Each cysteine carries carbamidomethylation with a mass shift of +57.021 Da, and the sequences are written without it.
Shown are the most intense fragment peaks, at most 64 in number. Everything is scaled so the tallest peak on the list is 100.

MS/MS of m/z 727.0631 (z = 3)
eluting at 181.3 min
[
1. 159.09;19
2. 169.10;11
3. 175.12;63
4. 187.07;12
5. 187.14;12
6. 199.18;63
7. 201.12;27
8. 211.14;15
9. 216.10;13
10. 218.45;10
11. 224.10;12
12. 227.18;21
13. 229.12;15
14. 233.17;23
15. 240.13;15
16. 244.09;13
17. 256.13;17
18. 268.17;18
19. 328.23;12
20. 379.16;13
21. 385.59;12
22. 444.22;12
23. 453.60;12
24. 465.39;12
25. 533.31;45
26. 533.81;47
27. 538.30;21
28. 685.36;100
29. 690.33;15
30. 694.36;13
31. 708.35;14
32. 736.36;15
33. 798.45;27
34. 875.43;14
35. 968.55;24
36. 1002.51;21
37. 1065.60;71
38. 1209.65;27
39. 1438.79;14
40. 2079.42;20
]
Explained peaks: [(175.12, "y1"), (187.07, "int(GE)"), (199.18, "a2"), (201.12, "int(SL)"), (216.10, "int(NE-CO)"), (227.18, "b2"), (229.12, "int(EV)"), (244.09, "int(NE)"), (268.17, "int(PGL)"), (533.31, "y9^2"), (533.81, "y9^2 iso1"), (538.30, "y4"), (685.36, "y5"), (798.45, "y6"), (968.55, "y8"), (1065.60, "y9"), (1209.65, "y11")]
Putative IDs:
- LLNETLGEVGSPGLLFYSLR selected as M+1 (prob. 0.70)
- LLN[+0.9840]ETLGEVGSPGLLFYSLR (prob. 0.20)
Deamidation and a 13C precursor both add about 1 Da.
Protein match: Importin-4 (IPO4, Q8TEX9) | Protein's organism: Homo sapiens | Precursor neutral mass: 2178.167 Da (M+1 peak)

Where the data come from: The sample was prepared from Homo sapiens. Recorded for this sample: material: colon mucosal biopsy (sigmoid colon); clinical group: healthy; treatment: formalin-fixed paraffin-embedded; time: 0 min before stabilization; method: label-free nanoLC-MS/MS, Q Exactive Plus, positive HCD. Cleavage enzyme: trypsin. Which fragmentation method? HCD.